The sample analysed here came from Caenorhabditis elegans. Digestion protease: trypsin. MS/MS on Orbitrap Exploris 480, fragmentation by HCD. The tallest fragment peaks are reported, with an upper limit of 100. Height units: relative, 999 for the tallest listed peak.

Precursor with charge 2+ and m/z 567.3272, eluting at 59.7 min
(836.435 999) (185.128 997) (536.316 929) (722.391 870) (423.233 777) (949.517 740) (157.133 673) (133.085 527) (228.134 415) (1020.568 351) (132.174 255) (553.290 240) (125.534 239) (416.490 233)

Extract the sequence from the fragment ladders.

The precursor ion at m/z 567.3272 carries charge 2+, so its neutral mass is 1132.640 Da.

The y-ion series, read from the C-terminus, with a start of 19.018 (water plus a proton):
y 423.233: +404.215 = an unread stretch
y 536.316: +113.083 = L/I
y 722.391: +186.075 = W
y 836.435: +114.044 = N
y 949.517: +113.082 = L/I
y 1020.568: +71.051 = A
Last y ion to whole peptide (MH+): 113.08 = L/I

Sequence with mass gaps: LALNWL<404.215>. Read L as L or I.

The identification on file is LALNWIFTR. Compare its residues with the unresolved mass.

FTR accounts for the 404.215 gap (calc. 404.217).
Whole peptide: calculated 1132.639 Da, measured 1132.640.

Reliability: 0.99
Ion assignments: a2 = 157.133 | b2 = 185.128 | internal LN = 228.134 | y3 = 423.233 | y4 = 536.316 | y5 = 722.391 | y6 = 836.435 | y7 = 949.517 | y8 = 1020.568